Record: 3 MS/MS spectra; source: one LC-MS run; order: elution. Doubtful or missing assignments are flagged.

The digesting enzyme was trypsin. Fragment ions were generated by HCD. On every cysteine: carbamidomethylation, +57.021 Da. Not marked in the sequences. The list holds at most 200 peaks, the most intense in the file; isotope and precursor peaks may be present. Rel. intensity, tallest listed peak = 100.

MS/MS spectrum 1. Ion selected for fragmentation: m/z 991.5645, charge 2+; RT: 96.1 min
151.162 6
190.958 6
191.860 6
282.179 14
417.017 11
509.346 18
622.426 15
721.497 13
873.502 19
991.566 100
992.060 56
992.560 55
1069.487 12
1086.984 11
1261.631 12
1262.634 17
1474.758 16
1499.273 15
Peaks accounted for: PAL internal (282.179), b(5) (509.346), b(6) (622.426), b(7) (721.497), y(9) (873.502), precursor(2+) (991.566), precursor(2+) M+1 (992.060), precursor(2+) M+2 (992.560), y(13) (1261.631), y(13) M+1 (1262.634)
Ranked matches: {"KPALVIVSDADPVISTSAAK": "tentative, 60%"}

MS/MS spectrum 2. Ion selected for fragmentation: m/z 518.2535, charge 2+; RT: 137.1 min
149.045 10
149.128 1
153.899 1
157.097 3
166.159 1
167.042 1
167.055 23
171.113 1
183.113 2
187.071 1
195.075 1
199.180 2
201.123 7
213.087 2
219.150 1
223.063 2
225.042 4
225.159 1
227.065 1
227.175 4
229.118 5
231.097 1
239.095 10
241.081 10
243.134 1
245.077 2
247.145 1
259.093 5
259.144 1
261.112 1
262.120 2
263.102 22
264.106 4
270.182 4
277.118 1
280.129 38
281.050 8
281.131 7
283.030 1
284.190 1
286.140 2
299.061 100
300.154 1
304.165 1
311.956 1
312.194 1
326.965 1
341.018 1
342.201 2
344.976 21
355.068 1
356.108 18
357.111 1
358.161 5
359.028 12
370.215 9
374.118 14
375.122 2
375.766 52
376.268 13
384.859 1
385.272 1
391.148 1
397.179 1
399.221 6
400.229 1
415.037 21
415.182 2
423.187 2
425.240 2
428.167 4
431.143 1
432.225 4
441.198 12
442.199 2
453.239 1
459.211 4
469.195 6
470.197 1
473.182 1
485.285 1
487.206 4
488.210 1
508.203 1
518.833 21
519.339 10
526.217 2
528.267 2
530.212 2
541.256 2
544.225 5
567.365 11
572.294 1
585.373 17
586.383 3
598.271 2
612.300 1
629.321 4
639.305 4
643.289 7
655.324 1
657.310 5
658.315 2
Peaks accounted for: a(2) (231.097), b(2)-H2O (241.081), b(2) (259.093), y(2)-H2O (262.120), y(2)-NH3 (263.102), y(2)-NH3 M+1 (264.106), LGV internal (270.182), y(2) (280.129), y(2) M+1 (281.131), GVF internal (304.165), DIL internal (342.201), b(3)-H2O (356.108), b(3)-H2O M+1 (357.111), EDI internal (358.161), b(3) (374.118), b(3) M+1 (375.122), DILG internal (399.221), DILG internal M+1 (400.229), a(4) (459.211), b(4)-H2O (469.195), b(4)-H2O M+1 (470.197), b(4) (487.206), b(4) M+1 (488.210), b(6)-H2O (639.305), b(6) (657.310), b(6) M+1 (658.315)
Ranked matches: {"EEDILGVFN": "fairly confident, 95%"}
Modified residues: none
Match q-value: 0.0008
From protein: Co-chaperonin GroES (groES, A0A1Z3NDR4)

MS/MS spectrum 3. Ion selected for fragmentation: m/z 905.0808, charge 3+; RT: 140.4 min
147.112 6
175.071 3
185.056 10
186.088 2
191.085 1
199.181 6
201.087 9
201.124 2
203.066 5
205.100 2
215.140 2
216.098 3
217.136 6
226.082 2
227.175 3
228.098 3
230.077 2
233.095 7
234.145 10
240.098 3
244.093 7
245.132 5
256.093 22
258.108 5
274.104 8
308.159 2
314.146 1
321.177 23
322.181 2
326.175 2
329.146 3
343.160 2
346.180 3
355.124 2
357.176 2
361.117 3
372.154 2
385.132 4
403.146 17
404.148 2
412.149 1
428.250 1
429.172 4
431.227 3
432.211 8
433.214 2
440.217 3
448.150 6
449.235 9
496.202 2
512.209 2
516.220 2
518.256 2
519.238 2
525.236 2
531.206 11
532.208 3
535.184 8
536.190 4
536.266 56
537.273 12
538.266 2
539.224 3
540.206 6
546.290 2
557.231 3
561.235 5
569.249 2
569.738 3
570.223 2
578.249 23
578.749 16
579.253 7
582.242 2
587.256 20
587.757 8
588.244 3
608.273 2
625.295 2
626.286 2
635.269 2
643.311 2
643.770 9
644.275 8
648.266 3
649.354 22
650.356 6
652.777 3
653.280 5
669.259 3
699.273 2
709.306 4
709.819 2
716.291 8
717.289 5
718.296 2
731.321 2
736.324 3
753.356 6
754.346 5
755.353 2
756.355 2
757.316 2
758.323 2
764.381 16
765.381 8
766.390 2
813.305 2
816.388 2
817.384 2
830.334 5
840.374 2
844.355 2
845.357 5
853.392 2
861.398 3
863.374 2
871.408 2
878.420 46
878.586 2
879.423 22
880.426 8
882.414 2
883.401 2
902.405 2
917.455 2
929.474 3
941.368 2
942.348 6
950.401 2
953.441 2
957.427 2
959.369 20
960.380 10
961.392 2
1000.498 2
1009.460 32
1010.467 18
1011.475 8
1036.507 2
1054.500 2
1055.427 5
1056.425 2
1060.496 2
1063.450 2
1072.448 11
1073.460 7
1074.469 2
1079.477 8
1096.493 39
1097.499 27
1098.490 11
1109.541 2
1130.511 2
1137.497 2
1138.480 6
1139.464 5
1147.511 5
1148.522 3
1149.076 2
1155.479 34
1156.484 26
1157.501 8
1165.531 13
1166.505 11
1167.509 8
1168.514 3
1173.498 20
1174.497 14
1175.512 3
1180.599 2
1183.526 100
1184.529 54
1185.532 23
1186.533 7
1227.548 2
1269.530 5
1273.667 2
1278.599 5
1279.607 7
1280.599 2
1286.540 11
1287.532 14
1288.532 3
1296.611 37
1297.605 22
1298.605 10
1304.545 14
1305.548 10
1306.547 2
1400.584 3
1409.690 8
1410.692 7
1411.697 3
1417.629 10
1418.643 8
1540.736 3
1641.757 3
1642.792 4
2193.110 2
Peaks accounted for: y(1) (147.112), a(2) (175.071), b(2)-H2O (185.056), QG internal (186.088), LI-CO internal (199.181), AE internal (201.087), IS internal (201.124), b(2) (203.066), TM-CO internal (205.100), IT internal (215.140), SQ internal (216.098), ML-CO internal (217.136), NE-H2O internal (226.082), LI internal (227.175), ND internal (230.077), TM internal (233.095), y(2) (234.145), EQ-H2O internal (240.098), NE internal (244.093), ML internal (245.132), b(3)-H2O (256.093), EQ internal (258.108), b(3) (274.104), QGQ internal (314.146), y(3) (321.177), y(3) M+1 (322.181), AEQ internal (329.146), NDI internal (343.160), ITM internal (346.180), NEI internal (357.176), MND internal (361.117), QNE internal (372.154), b(4)-H2O (385.132), b(4) (403.146), b(4) M+1 (404.148), GQNE internal (429.172), y(4)-H2O (431.227), y(4)-NH3 (432.211), y(4)-NH3 M+1 (433.214), SMND internal (448.150), y(4) (449.235), y(5)-H2O (518.256), y(5)-NH3 (519.238), b(5) (531.206), b(5) M+1 (532.208), y(5) (536.266), y(5) M+1 (537.273), b(6)-H2O (570.223), y(6) (649.354), y(6) M+1 (650.356), b(7) (716.291), b(7) M+1 (717.289), b(7) M+2 (718.296), y(7) (764.381), y(7) M+1 (765.381), y(7) M+2 (766.390), b(8)-NH3 (813.305), b(8) (830.334), y(8)-NH3 (861.398), y(8) (878.420), y(8) M+1 (879.423), y(8) M+2 (880.426), b(9)-H2O (941.368), b(9)-NH3 (942.348), b(9) (959.369), b(9) M+1 (960.380), b(9) M+2 (961.392), y(9) (1009.460), y(9) M+1 (1010.467), y(9) M+2 (1011.475), y(19)-H2O(2+) (1054.500), b(10)-NH3 (1055.427), b(10)-NH3 M+1 (1056.425), b(10) (1072.448), b(10) M+1 (1073.460), b(10) M+2 (1074.469), y(10)-NH3 (1079.477), y(10) (1096.493), y(10) M+1 (1097.499), b(11)-H2O (1155.479), b(11)-H2O M+1 (1156.484), y(11)-NH3 (1166.505), y(11)-NH3 M+1 (1167.509), y(11)-NH3 M+2 (1168.514), b(11) (1173.498), b(11) M+1 (1174.497), y(11) (1183.526), y(11) M+1 (1184.529), y(11) M+2 (1185.532), y(11) M+3 (1186.533), y(12)-H2O (1278.599), y(12)-H2O M+1 (1279.607), b(12)-H2O (1286.540), b(12)-NH3 (1287.532), b(12)-NH3 M+1 (1288.532), y(12) (1296.611), y(12) M+1 (1297.605), y(12) M+2 (1298.605), b(12) (1304.545), b(12) M+1 (1305.548), b(12) M+2 (1306.547), b(13)-NH3 (1400.584), y(13) (1409.690), y(13) M+1 (1410.692), y(13) M+2 (1411.697), b(13) (1417.629), b(13) M+1 (1418.643), y(14) (1540.736)
Ranked matches: {"DSAEQGQNEITMLISSMNDISQSSK": "confident, 99%"}
Modified residues: none
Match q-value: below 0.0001
From protein: Putative methyl accepting chemotaxis protein (Bd1873, Q6MLY0)